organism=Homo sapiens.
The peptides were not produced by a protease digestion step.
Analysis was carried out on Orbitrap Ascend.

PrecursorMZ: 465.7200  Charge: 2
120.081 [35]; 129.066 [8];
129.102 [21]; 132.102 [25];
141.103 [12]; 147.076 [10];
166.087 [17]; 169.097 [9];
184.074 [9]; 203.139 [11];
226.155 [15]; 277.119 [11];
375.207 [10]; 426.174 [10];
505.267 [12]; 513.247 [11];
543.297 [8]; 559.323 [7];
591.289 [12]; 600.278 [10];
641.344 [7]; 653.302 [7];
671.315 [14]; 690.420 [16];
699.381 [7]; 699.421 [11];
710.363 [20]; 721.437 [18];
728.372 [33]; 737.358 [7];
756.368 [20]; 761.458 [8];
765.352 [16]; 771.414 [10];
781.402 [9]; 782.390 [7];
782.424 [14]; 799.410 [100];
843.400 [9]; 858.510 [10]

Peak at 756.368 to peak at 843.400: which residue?
Spacing 87.032 -> serine (S), residue mass 87.032.

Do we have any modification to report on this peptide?
Modifications to report: none.

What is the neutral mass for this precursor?
(m/z − 1.00728) × 2 = 929.425 Da.

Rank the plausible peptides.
{"SSGGHPLEF": "almost certain"}

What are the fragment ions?
Imm-F: 120.081
a2: 147.076
y1: 166.087
y2-H2O: 277.119
b5: 426.174
y4: 505.267
a8: 737.358
y7: 756.368
b8: 765.352
y8: 843.400

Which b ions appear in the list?
b5 and b8.

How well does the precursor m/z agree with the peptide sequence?
The error is +1.2 ppm relative to the theoretical m/z of 465.7194.

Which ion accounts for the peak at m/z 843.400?
m/z 843.400 corresponds to y8, i.e. the last 8 residues (SGGHPLEF), charge 1+.

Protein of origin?
UV excision repair protein RAD23 homolog B (RAD23B, P54727), residues 270 to 278.